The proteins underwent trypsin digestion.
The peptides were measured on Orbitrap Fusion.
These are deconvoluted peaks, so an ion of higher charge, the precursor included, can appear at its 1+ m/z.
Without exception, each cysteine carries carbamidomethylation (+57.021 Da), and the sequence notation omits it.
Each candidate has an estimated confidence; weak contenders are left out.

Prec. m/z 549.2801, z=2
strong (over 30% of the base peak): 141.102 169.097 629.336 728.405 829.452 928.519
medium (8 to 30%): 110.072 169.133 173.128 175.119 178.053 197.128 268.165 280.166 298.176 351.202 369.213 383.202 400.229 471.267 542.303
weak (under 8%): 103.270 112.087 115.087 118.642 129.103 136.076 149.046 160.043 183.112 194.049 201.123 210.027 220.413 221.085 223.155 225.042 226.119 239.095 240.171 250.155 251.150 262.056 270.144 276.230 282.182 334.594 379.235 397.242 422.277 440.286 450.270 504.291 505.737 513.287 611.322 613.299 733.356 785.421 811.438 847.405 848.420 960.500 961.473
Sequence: HLNSICPTR - 0.35
Neutral mass: 1096.546 Da
Explained peaks: 110.07 (imm. H) | 112.09 (imm. R-NH3) | 175.12 (y1) | 223.16 (a2) | 251.15 (b2) | 733.36 (y6) | 847.41 (y7) | 960.50 (y8)